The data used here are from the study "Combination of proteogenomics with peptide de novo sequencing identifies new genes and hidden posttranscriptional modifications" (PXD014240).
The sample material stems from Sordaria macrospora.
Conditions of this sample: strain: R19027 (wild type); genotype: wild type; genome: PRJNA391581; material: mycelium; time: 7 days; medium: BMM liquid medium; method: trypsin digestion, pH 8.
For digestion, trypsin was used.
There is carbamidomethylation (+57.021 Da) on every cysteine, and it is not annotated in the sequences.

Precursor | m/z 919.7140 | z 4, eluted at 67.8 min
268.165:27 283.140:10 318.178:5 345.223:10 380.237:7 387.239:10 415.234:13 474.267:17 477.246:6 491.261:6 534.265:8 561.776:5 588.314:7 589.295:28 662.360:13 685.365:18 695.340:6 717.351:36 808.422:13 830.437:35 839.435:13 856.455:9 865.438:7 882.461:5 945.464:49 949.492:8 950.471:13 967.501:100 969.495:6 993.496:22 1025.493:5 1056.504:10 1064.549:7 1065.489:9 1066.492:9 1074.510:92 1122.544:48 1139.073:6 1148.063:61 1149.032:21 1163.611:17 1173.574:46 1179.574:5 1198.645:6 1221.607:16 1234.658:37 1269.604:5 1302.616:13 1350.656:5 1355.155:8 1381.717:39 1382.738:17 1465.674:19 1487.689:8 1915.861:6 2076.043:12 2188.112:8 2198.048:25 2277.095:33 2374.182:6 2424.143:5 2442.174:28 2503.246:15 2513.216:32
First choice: GTFKGPPPGQPVAFPPGKGEELGQEVEDLQDEVAR, probability 0.99
Mods: none
Elemental formula: C163H251N43O54
Monoisotopic mass: 3674.8217 Da
Error: +1.4 ppm
Intensity explained: 78%
Bonds covered: 22 of 34
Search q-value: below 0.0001
Protein's organism: Sordaria macrospora
Measured neutral mass: 3674.827 Da
Stretches of unproven order: G1-G5, P8-G9, P16-K18, G19-E21, G23-Q24, V33-R35
Assigned peaks:
268.165 27 internal PVA
283.140 10 internal PGQ
318.178 5 internal VAF
345.223 10 y_3
380.237 7 n/a
387.239 10 n/a
415.234 13 internal PVAF
474.267 17 y_4
477.246 6 internal PPPGQ
491.261 6 b_5
534.265 8 n/a
561.776 5 n/a
588.314 7 b_6
589.295 28 y_5
662.360 13 n/a
685.365 18 b_7
695.340 6 n/a
717.351 36 y_6
808.422 13 b_17-NH3²⁺
830.437 35 y_7
839.435 13 b_9
856.455 9 n/a
865.438 7 n/a
882.461 5 n/a
945.464 49 y_8
949.492 8 b_10-H2O
950.471 13 b_10-NH3
967.501 100 b_10
969.495 6 n/a
993.496 22 n/a
1025.493 5 n/a
1056.504 10 y_9-H2O
1064.549 7 b_11
1065.489 9 n/a
1066.492 9 n/a
1074.510 92 y_9
1122.544 48 n/a
1139.073 6 n/a
1148.063 61 y_21²⁺
1149.032 21 n/a
1163.611 17 b_12
1173.574 46 y_10
1179.574 5 n/a
1198.645 6 n/a
1221.607 16 y_22²⁺
1234.658 37 b_13
1269.604 5 n/a
1302.616 13 y_11
1350.656 5 n/a
1355.155 8 y_25²⁺
1381.717 39 b_14
1382.738 17 n/a
1465.674 19 n/a
1487.689 8 y_13
1915.861 6 y_17
2076.043 12 b_21
2188.112 8 n/a
2198.048 25 y_20
2277.095 33 y_21-H2O
2374.182 6 b_24
2424.143 5 y_22-H2O
2442.174 28 y_22
2503.246 15 b_25
2513.216 32 y_23